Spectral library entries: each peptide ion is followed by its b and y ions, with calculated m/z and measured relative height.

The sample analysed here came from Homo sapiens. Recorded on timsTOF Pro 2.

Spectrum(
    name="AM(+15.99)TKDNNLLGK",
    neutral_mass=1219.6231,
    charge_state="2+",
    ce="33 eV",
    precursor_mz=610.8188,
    ms2=[(317.218,0.53,"y3"),(320.127,0.52,"b3"),(544.345,0.65,"y5"),(563.249,0.55,"b5"),(658.388,0.40,"y6"),(773.415,0.51,"y7"),(791.335,1.00,"b7"),(901.510,0.35,"y8"),(1002.558,0.26,"y9")]
)

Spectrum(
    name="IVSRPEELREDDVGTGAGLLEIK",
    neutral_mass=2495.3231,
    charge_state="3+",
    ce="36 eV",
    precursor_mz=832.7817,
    ms2=[(456.293,1.00,"b4"),(720.360,0.89,"b12²⁺"),(811.431,0.79,"b7"),(1119.074,0.84,"b21²⁺"),(1172.652,0.74,"y12")]
)

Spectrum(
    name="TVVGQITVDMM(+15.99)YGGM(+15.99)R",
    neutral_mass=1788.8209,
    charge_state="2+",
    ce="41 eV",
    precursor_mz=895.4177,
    ms2=[(436.197,0.31,"y4"),(485.272,0.80,"b5"),(598.356,0.66,"b6"),(599.261,0.33,"y5"),(699.404,0.39,"b7"),(746.296,1.00,"y6"),(798.472,0.31,"b8"),(877.336,0.49,"y7"),(992.363,0.81,"y8"),(1091.432,0.28,"y9"),(1192.479,0.43,"y10"),(1305.564,0.38,"y11"),(1433.622,0.33,"y12"),(1490.644,0.64,"y13"),(1615.716,0.14,"b15")]
)

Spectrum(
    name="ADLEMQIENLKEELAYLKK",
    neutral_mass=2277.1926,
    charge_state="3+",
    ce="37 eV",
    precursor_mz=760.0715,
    ms2=[(275.208,0.21,"y2"),(300.155,0.29,"b3"),(388.292,0.14,"y3"),(429.198,0.79,"b4"),(551.355,0.37,"y4"),(560.238,0.26,"b5"),(561.332,0.23,"y9²⁺"),(617.874,0.17,"y10²⁺"),(622.392,0.30,"y5"),(674.895,0.46,"y11²⁺"),(688.297,0.29,"b6"),(735.476,0.22,"y6"),(739.417,0.39,"y12²⁺"),(772.369,0.21,"b13²⁺"),(795.959,0.70,"y13²⁺"),(801.381,0.21,"b7"),(828.911,0.20,"b14²⁺"),(859.988,1.00,"y14²⁺"),(864.519,0.35,"y7"),(925.508,0.73,"y15²⁺"),(930.424,0.16,"b8"),(990.030,0.38,"y16²⁺"),(993.562,0.19,"y8"),(1044.467,0.11,"b9"),(1046.572,0.35,"y17²⁺"),(1104.085,0.18,"y18²⁺"),(1121.656,0.17,"y9"),(1157.551,0.17,"b10"),(1234.741,0.15,"y10"),(1348.783,0.12,"y11"),(1477.826,0.15,"y12")]
)

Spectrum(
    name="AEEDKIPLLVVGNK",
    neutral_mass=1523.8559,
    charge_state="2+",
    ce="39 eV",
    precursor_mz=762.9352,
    ms2=[(318.177,0.75,"y3"),(417.246,0.56,"y4"),(445.157,0.37,"b4"),(516.314,1.00,"y5"),(573.251,0.68,"b5"),(629.398,0.28,"y6"),(686.336,0.35,"b6"),(783.388,0.20,"b7"),(839.535,0.52,"y8"),(952.619,0.56,"y9"),(1009.556,0.37,"b9"),(1080.714,0.35,"y10"),(1108.625,0.43,"b10"),(1195.741,0.24,"y11"),(1207.693,0.22,"b11"),(1324.783,0.30,"y12"),(1378.758,0.19,"b13")]
)